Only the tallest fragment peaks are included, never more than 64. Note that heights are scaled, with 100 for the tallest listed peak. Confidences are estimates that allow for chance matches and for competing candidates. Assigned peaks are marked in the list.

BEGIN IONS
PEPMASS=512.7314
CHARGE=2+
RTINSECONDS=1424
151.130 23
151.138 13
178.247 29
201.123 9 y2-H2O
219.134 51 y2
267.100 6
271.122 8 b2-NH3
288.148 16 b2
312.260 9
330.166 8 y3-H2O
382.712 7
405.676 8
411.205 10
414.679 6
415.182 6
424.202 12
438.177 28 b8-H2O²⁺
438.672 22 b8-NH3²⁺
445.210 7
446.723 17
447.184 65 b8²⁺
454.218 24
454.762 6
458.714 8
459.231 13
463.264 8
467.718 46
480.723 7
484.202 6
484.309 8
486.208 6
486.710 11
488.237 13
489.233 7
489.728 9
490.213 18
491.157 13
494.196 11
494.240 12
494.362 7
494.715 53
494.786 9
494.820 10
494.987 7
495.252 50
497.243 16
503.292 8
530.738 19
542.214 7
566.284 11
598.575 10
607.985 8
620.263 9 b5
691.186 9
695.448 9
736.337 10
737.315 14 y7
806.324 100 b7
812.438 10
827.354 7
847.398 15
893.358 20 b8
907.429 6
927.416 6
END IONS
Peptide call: MRAM[Oxidation]NGESL, probability 95%
Mods: oxidation on M4
Molecular formula: C39H69N13O15S2
Calculated monoisotopic mass: 1023.4478 Da
Explained intensity: 34%
Bonds covered: 4 of 8
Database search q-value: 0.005
Protein: RNA-binding protein 3 (RBM3, P98179)

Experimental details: The sample under study is from Homo sapiens. Recorded for this sample: material: CD34-enriched hematopoietic progenitor cells from mobilized blood; clinical group: benign (no hematological malignancy); extract: HLA class I peptides (W6/32 immunoaffinity); method: nano-LC-MS/MS, Orbitrap Fusion Lumos, CID, positive. Take into account that no protease digestion was applied to these peptides. Frag. method: CID.